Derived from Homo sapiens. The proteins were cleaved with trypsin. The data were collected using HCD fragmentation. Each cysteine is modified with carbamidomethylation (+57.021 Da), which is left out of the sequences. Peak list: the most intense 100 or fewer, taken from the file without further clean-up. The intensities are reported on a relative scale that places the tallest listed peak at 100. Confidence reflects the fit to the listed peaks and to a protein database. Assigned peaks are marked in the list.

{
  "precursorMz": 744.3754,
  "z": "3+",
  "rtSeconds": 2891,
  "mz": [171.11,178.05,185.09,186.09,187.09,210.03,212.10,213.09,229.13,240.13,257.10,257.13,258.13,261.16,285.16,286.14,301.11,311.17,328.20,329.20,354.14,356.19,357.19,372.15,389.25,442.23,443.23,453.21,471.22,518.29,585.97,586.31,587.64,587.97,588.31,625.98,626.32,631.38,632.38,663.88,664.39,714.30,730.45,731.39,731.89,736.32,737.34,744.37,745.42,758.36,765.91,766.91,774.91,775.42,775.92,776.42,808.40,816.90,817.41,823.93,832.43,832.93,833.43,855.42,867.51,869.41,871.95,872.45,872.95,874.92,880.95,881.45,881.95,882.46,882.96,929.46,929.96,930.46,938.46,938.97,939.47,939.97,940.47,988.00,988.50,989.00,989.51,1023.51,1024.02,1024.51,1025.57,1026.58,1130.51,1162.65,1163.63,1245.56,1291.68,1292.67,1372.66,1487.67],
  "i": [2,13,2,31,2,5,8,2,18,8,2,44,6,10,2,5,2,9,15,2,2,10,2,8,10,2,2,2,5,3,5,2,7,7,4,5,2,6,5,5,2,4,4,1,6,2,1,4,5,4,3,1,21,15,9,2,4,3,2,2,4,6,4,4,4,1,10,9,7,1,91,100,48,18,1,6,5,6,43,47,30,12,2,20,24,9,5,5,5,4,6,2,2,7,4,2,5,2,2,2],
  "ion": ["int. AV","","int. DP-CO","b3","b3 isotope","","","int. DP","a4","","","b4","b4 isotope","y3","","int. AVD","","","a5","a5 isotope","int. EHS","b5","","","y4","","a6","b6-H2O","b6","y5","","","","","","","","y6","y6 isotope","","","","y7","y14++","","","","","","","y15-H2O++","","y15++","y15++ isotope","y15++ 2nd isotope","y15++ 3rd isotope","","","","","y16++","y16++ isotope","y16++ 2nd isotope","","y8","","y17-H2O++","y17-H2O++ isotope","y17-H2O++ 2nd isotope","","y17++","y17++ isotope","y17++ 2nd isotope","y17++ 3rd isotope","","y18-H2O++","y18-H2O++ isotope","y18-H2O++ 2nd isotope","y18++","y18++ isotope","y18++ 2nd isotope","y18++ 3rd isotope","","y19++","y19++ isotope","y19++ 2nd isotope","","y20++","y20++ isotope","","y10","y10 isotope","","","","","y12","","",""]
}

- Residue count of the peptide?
  Residues: 23.

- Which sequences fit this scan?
  GGAAVDPDSGLEHSAHVLEKGGK 0.99

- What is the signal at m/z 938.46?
  That's y18++ at m/z 938.46, in other words the last 18 residues (DPDSGLEHSAHVLEKGGK), charge 2+.

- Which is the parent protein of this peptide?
  Poly [ADP-ribose] polymerase 1 (PARP1, P09874), residues 529 to 551.

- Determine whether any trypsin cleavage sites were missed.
  Missed after K20; count 1.

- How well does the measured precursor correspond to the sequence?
  The m/z should be 744.3732 in theory, so the error is +2.9 ppm.